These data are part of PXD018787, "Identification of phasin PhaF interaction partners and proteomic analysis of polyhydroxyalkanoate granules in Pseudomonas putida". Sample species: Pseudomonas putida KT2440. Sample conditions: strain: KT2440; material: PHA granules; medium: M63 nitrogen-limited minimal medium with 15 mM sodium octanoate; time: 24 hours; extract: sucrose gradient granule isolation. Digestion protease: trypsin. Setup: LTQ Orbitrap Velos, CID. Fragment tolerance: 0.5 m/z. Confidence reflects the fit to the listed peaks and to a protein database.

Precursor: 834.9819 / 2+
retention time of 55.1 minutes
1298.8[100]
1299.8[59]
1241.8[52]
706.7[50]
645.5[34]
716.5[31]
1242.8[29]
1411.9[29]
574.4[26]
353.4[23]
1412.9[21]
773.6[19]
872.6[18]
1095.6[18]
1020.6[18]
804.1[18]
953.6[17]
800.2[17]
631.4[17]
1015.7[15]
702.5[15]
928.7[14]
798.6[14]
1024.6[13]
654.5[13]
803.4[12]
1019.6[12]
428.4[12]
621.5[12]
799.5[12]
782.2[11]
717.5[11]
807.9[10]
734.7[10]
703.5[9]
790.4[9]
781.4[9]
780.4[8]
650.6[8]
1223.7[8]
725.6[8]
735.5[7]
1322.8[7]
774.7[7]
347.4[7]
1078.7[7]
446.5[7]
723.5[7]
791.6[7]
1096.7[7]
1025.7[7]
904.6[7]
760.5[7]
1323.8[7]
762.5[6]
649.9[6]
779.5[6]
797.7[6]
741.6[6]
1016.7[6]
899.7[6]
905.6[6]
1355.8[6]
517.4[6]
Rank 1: (cam)-VTIGPESIVAAGAVVTK
ID confidence: outside chance, 35%
Measured neutral mass: 1667.949 Da
Marked peaks:
1298.8[100] (y14)
1299.8[59] (y14 isotope)
1241.8[52] (y13)
706.7[50] (y15++)
645.5[34] (y7)
716.5[31] (y8)
1242.8[29] (y13 isotope)
1411.9[29] (y15)
574.4[26] (y6)
353.4[23] (b3-H2O)
1412.9[21] (y15 isotope)
773.6[19] (unknown)
872.6[18] (unknown)
1095.6[18] (b11)
1020.6[18] (unknown)
804.1[18] (unknown)
953.6[17] (b9)
800.2[17] (unknown)
631.4[17] (unknown)
1015.7[15] (y11)
702.5[15] (unknown)
928.7[14] (y10)
798.6[14] (y9-NH3)
1024.6[13] (b10)
654.5[13] (b6)
803.4[12] (unknown)
1019.6[12] (unknown)
428.4[12] (b4 or y4-H2O)
621.5[12] (y13++)
799.5[12] (unknown)
782.2[11] (unknown)
717.5[11] (y8 isotope)
807.9[10] (unknown)
734.7[10] (unknown)
703.5[9] (unknown)
790.4[9] (unknown)
781.4[9] (unknown)
780.4[8] (unknown)
650.6[8] (unknown)
1223.7[8] (unknown)
725.6[8] (unknown)
735.5[7] (unknown)
1322.8[7] (b14)
774.7[7] (unknown)
347.4[7] (y3)
1078.7[7] (b11-NH3)
446.5[7] (y4)
723.5[7] (b7-H2O)
791.6[7] (unknown)
1096.7[7] (b11 isotope)
1025.7[7] (b10 isotope)
904.6[7] (unknown)
760.5[7] (unknown)
1323.8[7] (b14 isotope)
762.5[6] (unknown)
649.9[6] (y14++)
779.5[6] (unknown)
797.7[6] (y9-H2O)
741.6[6] (b7)
1016.7[6] (y11 isotope)
899.7[6] (unknown)
905.6[6] (unknown)
1355.8[6] (unknown)
517.4[6] (y5)